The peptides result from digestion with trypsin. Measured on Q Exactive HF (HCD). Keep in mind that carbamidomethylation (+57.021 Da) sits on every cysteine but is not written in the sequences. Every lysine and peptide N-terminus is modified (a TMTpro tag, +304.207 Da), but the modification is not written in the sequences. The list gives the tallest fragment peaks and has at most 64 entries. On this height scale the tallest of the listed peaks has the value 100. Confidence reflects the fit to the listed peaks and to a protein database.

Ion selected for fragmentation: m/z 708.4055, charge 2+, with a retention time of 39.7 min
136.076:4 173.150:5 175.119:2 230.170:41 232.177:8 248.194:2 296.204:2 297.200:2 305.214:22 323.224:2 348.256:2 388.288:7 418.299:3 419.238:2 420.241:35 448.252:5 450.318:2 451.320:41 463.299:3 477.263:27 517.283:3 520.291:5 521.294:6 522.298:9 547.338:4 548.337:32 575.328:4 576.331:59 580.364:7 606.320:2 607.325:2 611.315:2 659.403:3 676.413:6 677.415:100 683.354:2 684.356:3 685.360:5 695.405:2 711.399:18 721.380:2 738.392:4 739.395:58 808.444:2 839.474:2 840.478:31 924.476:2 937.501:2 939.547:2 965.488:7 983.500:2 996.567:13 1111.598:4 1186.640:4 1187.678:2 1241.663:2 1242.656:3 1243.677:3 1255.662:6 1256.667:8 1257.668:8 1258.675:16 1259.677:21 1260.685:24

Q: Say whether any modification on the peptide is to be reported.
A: No, none.

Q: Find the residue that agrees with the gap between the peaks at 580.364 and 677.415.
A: The match is proline (P): gap 97.051, residue mass 97.053.

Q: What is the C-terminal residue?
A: K = lysine.

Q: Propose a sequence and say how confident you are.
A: DGVYPEK
Estimated probability: 99%

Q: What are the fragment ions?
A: 136.076: imm. Y; 305.214: intact tag; 420.241: b1; 451.320: y1; 477.263: b2; 548.337: a3; 576.331: b3; 580.364: y2; 659.403: y3-H2O; 677.415: y3; 711.399: a4; 721.380: b4-H2O; 739.395: b4; 840.478: y4; 937.501: a6; 939.547: y5; 965.488: b6; 996.567: y6

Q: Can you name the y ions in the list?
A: y1, y2, y3, y4, y5 and y6.

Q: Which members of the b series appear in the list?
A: b1, b2, b3, b4 and b6.